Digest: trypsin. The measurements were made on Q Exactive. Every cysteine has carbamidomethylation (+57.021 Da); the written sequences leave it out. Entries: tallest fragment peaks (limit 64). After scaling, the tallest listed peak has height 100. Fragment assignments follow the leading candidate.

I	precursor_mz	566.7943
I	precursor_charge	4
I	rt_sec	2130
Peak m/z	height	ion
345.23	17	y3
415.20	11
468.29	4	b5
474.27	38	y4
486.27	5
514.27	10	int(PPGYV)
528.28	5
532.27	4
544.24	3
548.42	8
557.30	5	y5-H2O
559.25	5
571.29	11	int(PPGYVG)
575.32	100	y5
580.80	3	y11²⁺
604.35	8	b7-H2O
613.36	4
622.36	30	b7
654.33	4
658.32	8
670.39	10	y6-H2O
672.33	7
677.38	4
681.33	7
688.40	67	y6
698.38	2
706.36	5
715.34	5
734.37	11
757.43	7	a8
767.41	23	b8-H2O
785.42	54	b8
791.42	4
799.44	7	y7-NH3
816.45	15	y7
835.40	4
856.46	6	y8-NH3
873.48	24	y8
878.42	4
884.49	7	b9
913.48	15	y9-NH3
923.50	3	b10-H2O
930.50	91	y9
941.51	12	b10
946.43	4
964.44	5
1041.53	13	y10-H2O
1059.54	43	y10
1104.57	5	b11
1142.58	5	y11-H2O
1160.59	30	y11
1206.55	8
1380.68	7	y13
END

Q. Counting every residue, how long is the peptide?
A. It contains 22 residues.

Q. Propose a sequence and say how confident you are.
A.
1) LIGSPPGYVGYTEGGQLTEAVR	high

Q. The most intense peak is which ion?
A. The ion at m/z 575.32 is y5, corresponding to the last 5 residues (TEAVR), charge 1+.